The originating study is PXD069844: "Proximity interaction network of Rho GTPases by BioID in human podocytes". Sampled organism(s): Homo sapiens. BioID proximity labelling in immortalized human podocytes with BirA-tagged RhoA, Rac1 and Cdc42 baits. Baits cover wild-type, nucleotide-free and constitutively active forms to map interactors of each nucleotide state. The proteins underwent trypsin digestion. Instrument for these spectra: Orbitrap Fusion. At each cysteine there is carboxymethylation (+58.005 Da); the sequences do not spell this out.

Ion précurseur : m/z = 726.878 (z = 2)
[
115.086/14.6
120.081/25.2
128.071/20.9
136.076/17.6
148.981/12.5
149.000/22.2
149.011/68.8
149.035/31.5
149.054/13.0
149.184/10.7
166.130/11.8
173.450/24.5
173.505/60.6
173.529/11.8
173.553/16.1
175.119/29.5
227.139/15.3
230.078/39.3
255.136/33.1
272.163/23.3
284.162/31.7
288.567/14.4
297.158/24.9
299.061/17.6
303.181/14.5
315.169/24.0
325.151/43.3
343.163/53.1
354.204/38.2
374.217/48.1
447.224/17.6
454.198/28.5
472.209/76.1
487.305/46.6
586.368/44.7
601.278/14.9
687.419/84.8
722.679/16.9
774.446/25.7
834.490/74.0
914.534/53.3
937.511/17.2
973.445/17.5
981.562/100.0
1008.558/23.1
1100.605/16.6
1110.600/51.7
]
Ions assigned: 175.119 [y1], 303.181 [y2], 374.217 [y3], 487.305 [y4], 586.368 [y5], 687.419 [y6], 834.490 [y7], 981.562 [y8], 1110.600 [y9], 230.078 [b2], 343.163 [b3], 472.209 [b4], 325.151 [b3-H2O], 454.198 [b4-H2O], 601.278 [b5-H2O], 315.169 [a3], 120.081 [Imm-F]
Interpretation: [Formyl]-NSLEFFTVLAQR
Chance of being right: 0.85
Lower-ranked matches: none
Modified residues: formylation on the N-terminus
Formula: C66H101N17O20
Monoisotopic mass: 1451.7409 Da
Bond coverage: 10 of 11
From protein: Guanine nucleotide-binding protein-like 3 (GNL3, Q9BVP2)
Position in protein: 360-371
Measured neutral mass: 1451.741 Da
Order not shown by the fragments: N1-S2